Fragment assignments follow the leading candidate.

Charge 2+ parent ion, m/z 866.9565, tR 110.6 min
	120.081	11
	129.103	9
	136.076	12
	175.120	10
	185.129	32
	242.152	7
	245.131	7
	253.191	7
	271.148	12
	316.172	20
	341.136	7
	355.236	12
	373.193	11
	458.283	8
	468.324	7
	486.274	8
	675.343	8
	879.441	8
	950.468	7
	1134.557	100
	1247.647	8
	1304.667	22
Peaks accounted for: 675.343 is y(6) | 879.441 is y(8) | 950.468 is y(9) | 1134.557 is y(11) | 1247.647 is y(12) | 1304.667 is y(13) | 185.129 is b(2) | 316.172 is b(3) | 486.274 is b(5) | 129.103 is y(1)-H2O | 373.193 is y(3)-NH3 | 458.283 is a(5) | 245.131 is internal ML | 120.081 is imm(F)
Proposed peptides:
1. IAMLGLPSAGFGIDWGK | confident, 99%
Molecular formula: C81H125N19O21S
Mass error: -1.9 ppm
Bonds covered: 8 of 16
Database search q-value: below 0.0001
Neutral mass: 1731.898 Da

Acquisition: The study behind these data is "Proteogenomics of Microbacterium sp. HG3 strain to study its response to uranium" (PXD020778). The biological material was derived from Microbacterium sp. The sample: strain: HG3. The enzyme used for digestion was trypsin. These spectra were measured on Q Exactive HF.